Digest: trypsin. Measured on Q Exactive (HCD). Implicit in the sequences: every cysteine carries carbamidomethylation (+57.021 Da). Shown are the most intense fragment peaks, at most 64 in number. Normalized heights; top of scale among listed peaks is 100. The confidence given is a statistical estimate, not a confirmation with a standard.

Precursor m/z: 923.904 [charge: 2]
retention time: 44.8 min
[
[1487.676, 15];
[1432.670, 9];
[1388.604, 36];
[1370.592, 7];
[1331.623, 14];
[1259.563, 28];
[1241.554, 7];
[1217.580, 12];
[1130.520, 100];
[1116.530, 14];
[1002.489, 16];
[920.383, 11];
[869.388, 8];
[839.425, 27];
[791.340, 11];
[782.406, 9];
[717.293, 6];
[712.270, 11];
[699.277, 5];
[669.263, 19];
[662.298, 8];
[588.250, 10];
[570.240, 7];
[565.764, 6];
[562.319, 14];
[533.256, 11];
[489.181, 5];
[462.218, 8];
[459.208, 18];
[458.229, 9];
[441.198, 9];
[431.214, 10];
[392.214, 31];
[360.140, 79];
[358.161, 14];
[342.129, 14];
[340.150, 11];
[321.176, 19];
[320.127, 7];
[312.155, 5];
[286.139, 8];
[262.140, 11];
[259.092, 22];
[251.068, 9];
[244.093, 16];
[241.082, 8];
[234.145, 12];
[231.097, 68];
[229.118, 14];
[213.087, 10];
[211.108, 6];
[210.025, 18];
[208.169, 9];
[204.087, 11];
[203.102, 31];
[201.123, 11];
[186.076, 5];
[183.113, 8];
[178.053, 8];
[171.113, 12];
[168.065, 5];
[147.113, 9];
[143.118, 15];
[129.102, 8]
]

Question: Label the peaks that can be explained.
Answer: y1+ +K at 147.113 | y2+ +D at 262.140 | y4+ +AE at 462.218 | y5+ +A at 533.256 | y6+ +E at 662.298 | y7+ +E at 791.340 | y8+ +E at 920.383 | y10+ +PI at 1130.520 | y10++ at 565.764 | y11+ +E at 1259.563 | y12+ +E at 1388.604 | y13+ +V at 1487.676 | b2+ +TE at 231.097 | b3+ +E at 360.140 | b4+ +V at 459.208 | b5+ +E at 588.250 | b6+ +E at 717.293 | y1-H2O+ at 129.102 | y11-H2O+ at 1241.554 | y12-H2O+ at 1370.592 | b2-H2O+ at 213.087 | b3-H2O+ at 342.129 | b4-H2O+ at 441.198 | b5-H2O+ at 570.240 | b6-H2O+ at 699.277 | a2+ at 203.102 | a4+ at 431.214 | internal EV-CO at 201.123 | internal EV-H2O at 211.108 | internal EV at 229.118 | internal EE-H2O at 241.082 | internal EE at 259.092 | internal EEV-H2O at 340.150 | internal EEV at 358.161

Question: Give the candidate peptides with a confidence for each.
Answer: TEEVEEPIEEEAAEDK (confident, 99%)

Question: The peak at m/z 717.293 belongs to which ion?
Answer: m/z 717.293 is due to b6+, that is, the first 6 residues (TEEVEE), charge 1+.

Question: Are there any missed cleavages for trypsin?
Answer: No.